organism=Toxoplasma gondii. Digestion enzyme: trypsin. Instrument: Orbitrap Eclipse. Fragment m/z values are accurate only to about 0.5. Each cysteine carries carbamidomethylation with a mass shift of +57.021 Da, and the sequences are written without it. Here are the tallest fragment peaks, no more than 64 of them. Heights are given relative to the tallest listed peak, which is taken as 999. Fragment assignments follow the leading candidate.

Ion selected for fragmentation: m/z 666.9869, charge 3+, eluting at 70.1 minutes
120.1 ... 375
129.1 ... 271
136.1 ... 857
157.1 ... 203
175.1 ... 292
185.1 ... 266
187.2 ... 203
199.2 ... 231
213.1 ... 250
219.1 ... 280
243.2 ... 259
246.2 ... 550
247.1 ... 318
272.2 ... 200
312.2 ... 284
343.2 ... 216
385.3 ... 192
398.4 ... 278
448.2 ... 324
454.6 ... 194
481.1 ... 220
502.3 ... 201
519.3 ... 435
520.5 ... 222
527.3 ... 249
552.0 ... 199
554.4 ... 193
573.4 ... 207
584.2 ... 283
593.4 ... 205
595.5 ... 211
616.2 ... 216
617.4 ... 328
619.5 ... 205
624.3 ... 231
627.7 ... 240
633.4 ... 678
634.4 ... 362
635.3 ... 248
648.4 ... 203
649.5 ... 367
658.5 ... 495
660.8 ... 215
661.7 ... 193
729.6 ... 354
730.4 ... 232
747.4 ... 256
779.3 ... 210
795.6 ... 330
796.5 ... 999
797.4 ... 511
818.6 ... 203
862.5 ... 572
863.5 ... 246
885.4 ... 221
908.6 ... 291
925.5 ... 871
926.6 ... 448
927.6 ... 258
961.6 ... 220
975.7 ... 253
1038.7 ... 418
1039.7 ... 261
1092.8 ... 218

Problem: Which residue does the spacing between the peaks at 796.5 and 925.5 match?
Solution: gap=129.0; residue=glutamate (E); residue mass=129.0

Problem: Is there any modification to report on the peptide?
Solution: No, nothing to report.

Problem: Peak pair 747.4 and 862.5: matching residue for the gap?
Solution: Subtraction gives 115.1, which matches the residue mass of aspartate (D) (115.0).

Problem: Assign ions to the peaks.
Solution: y1 +R 175.1, y2 +A 246.2, y4 +SD 448.2, y5 +A 519.3, y6 +N 633.4, y7 +Y 796.5, y8 +E 925.5, y9 +L 1038.7, b2 +LA 185.1, b4 +AE 385.3, b6 +AA 527.3, b8 +GY 747.4, b9 +D 862.5, b10 +V 961.6, y3-H2O 343.2, y5-NH3 502.3, b12-H2O^2 593.4, a2 or y1-H2O 157.1, Imm-Y 136.1, y6+i 634.4, y7+i 797.4, b9+i 863.5, y8+i 926.6, y9+i 1039.7

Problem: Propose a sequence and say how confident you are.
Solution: LAAEAAGYDVLEYNASDAR
Probability: 0.99